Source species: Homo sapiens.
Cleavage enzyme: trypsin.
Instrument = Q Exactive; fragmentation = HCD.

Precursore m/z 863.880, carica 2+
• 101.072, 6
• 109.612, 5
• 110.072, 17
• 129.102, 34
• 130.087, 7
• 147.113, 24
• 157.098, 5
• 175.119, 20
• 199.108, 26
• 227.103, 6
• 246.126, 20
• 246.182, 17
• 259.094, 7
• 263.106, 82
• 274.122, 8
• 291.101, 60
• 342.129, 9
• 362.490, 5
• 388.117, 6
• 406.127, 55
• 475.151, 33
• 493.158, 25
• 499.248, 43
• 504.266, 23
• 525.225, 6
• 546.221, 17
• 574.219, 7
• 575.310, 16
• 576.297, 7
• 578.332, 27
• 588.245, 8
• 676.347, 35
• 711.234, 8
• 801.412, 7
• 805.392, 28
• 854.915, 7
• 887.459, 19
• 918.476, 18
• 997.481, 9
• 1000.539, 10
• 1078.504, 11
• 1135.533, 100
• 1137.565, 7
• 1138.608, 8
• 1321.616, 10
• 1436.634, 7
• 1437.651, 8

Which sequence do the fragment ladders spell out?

Charge 2+ and m/z 863.880 put the neutral mass of the precursor at 1725.745 Da.

y fragments, read from the C-terminus, starting with one water and one proton (19.018):
y1 147.113: +128.095 = K
y2 246.182: +99.069 = V
y4 504.266: +258.084 = a gap consistent with E + E
y5 575.310: +71.044 = A
y6 676.347: +101.037 = T
y7 805.392: +129.045 = E
y8 918.476: +113.084 = L/I
y9 1078.504: +160.028 = C(+57.02)
y10 1135.533: +57.029 = G
y? 1321.616: +186.083 = a gap, perhaps W, or A + D, or E + G, or S + V
y? 1436.634: +115.018 = D
The gap from the last y ion to the whole peptide (MH+) is 290.12, which corresponds to an unread stretch

b ladder as read from the N-terminus, with a proton (1.007) as the base:
b? 291.101: +290.094 = an unread stretch
b? 406.127: +115.026 = D
b? 493.158: +87.031 = S

b 493.158 plus y 1135.533 differs from the neutral mass plus two protons by 99.07 = V

From these steps alone: [gap 290.094]DSVGC(cam)LETA[gap 258.084]VK. Leu and Ile weigh the same, so both are written L.

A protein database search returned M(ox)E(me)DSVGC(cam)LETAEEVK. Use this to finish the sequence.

M(ox)E(me) weighs 290.094, for the gap of 290.094.
EE weighs 258.085, for the gap of 258.084.
Peptide mass: 1725.744 Da (calculated).

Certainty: 0.90
Peak labels:
  129.102 y1-H2O
  130.087 y1-NH3
  147.113 y1
  157.098 int(VG)
  227.103 b2-CH4SO
  246.126 int(C(cam)L-CO)
  246.182 y2
  259.094 int(E(me)D)
  263.106 a2
  274.122 int(C(cam)L)
  291.101 b2
  342.129 b3-CH4SO
  388.117 b3-H2O
  406.127 b3
  475.151 b4-H2O
  493.158 b4
  504.266 y4
  574.219 b5-H2O
  575.310 y5
  676.347 y6
  805.392 y7
  918.476 y8
  1078.504 y9
  1135.533 y10
  1321.616 y12
  1436.634 y13